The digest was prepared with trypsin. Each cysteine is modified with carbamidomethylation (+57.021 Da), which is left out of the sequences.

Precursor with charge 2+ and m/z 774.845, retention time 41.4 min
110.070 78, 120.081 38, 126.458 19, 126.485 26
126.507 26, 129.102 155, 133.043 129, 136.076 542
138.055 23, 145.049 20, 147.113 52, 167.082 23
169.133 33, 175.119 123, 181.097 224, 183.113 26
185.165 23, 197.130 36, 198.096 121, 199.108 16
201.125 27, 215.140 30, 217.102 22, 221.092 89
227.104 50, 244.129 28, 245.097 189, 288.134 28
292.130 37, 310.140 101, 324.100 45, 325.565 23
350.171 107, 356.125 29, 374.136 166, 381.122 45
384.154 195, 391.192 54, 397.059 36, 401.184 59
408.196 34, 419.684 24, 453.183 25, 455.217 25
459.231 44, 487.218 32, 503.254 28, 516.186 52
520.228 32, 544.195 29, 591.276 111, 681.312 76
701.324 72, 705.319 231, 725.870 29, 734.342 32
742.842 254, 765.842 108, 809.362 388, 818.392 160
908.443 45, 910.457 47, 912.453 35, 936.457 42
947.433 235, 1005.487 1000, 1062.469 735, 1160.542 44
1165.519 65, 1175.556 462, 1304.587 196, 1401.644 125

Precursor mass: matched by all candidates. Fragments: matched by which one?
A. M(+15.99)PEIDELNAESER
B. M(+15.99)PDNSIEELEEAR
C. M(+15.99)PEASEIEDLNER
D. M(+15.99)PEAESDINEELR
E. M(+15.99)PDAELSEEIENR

A, M(+15.99)PEIDELNAESER. Ion matches (b and y): 15 for A, 5 for B, 7 for C, 7 for D and 5 for E.

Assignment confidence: 0.99
Assignments: 175.119 (y1), 391.192 (y3), 520.228 (y4), 591.276 (y5), 705.319 (y6), 818.392 (y7), 947.433 (y8), 1062.469 (y9), 1175.556 (y10), 1304.587 (y11), 1401.644 (y12), 701.324 (y12 2+), 245.097 (b2), 374.136 (b3), 487.218 (b4), 401.184 (y7-NH3 2+), 181.097 (b2-CH4SO), 310.140 (b3-CH4SO), 356.125 (b3-H2O), 217.102 (a2), 742.842 (precursor-CH4SO 2+), 765.842 (precursor-H2O 2+)